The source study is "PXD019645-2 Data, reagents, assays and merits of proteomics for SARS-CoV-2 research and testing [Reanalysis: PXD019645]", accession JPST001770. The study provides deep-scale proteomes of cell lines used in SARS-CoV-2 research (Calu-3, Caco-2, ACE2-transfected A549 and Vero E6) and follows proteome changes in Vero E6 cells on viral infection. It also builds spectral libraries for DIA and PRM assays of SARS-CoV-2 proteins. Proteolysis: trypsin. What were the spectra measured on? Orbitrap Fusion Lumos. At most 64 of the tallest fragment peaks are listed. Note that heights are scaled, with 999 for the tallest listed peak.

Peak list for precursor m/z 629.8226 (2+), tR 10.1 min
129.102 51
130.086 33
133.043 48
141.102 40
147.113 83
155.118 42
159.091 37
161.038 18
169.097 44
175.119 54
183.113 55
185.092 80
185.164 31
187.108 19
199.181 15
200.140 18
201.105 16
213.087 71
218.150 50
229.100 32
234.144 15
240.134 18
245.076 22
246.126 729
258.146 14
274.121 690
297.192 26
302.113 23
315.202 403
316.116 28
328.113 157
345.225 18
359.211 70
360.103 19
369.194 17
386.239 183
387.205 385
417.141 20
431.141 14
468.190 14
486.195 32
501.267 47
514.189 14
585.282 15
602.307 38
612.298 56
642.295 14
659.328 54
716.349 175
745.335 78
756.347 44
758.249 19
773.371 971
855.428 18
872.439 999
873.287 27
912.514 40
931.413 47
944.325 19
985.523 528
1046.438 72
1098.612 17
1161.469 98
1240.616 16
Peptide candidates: {"C(cam)LIVGGGPC(cam)GLR": "99%"}
Mods: carbamidomethylation on C1 and carbamidomethylation on C9
Molecular formula: C52H91N17O15S2
Bonds covered: 9 of 11
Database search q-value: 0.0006
Neutral mass: 1257.631 Da
Stretches of unproven order: P8-C9, G10-L11
Explained peaks: 133.043 (a1) | 175.119 (y1) | 246.126 (a2) | 274.121 (b2) | 345.225 (y3) | 359.211 (a3) | 369.194 (b3-18) | 387.205 (b3) | 585.282 (y5-17) | 602.307 (y5) | 642.295 (y6-17) | 659.328 (y6) | 716.349 (y7) | 756.347 (y8-17) | 773.371 (y8) | 872.439 (y9) | 985.523 (y10) | 1098.612 (y11)